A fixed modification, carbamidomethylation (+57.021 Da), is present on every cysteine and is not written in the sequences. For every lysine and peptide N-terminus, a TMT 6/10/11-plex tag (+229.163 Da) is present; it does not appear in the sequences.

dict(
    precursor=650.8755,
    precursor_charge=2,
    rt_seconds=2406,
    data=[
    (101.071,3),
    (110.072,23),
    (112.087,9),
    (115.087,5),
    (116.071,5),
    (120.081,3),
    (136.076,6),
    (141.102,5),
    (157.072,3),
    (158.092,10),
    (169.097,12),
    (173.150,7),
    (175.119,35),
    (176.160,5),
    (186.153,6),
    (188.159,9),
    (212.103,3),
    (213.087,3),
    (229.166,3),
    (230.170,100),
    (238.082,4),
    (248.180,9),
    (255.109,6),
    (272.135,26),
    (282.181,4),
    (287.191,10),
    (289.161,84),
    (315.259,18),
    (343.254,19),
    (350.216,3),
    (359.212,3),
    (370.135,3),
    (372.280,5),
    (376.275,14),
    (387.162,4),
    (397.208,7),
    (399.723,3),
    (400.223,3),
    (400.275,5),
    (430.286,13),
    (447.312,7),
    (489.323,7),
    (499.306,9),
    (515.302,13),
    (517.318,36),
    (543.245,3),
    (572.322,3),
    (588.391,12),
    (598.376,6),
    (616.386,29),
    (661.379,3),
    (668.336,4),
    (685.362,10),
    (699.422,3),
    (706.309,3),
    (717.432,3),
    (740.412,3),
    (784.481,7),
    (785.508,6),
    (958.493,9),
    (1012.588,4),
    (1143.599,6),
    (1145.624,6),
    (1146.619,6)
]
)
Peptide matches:
1) ISSVPAIN[Deamidated]NR (0.99)
Error: +1.1 ppm
Share of listed intensity explained: 69%
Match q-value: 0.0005
Source protein: Prolargin (PRELP, P51888)
Neutral mass: 1299.736 Da
Fragment ions: y1 +R (175.119) | y2 +N (289.161) | y6 (685.362) | y9 +SSV (958.493) | b1 +I (343.254) | b2 +S (430.286) | b3 +S (517.318) | b4 +V (616.386) | b6 +PA (784.481) | b8 +IN[Deamidated] (1012.588) | y1-NH3 (158.092) | y2-NH3 (272.135) | y3-NH3 (387.162) | y6-NH3 (668.336) | b3-H2O (499.306) | b4-H2O (598.376) | a1 (315.259) | a3 (489.323) | a4 (588.391) | int. PA-CO (141.102) | int. PA (169.097) | int. PAI (282.181) | int. PAIN[Deamidated] (397.208) | R-NH3 immonium (112.087) | intact tag (230.170)

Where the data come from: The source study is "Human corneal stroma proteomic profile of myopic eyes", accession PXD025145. Sample from Homo sapiens. Sample conditions: run type: fraction series; material: corneal stroma tissue (surgical lenticule); clinical group: myopia; tmt channels: low myopia (3 pools) and high myopia (3 pools); fraction: fraction 8. Cleaved with trypsin. Instrument: Q Exactive (fragmentation by HCD).